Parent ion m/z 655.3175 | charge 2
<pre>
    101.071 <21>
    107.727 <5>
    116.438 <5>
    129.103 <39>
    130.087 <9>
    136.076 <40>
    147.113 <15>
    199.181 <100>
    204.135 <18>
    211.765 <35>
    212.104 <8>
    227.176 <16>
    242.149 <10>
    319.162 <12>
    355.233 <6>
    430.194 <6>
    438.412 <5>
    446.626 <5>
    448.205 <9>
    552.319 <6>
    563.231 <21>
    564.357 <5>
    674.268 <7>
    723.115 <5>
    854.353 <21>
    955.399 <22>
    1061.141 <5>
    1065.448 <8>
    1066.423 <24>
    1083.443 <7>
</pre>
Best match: IIQTYQDEN[Deamidated]GK, probability 0.99
Chemical formula: C56H88N14O22
Share of listed intensity explained: 83%
Bond coverage: 8 of 10
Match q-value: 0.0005
Order taken from the database: Y5-Q6
Peak assignments:
147.113	y1+
204.135	y2+
319.162	y3+
448.205	y4+
563.231	y5+
854.353	y7+
955.399	y8+
1083.443	y9+
227.176	b2+
355.233	b3+
129.103	y1-H2O+
130.087	y1-NH3+
430.194	y4-H2O+
674.268	y6-NH3+
1065.448	y9-H2O+
1066.423	y9-NH3+
199.181	a2+
242.149	internal-IQ
101.071	immonium Q
136.076	immonium Y

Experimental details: Biological source: Bacillus subtilis subsp. subtilis str. 168. The sample: strain: 168. Enzymatic digestion was performed using trypsin. Spectrometer: Q Exactive.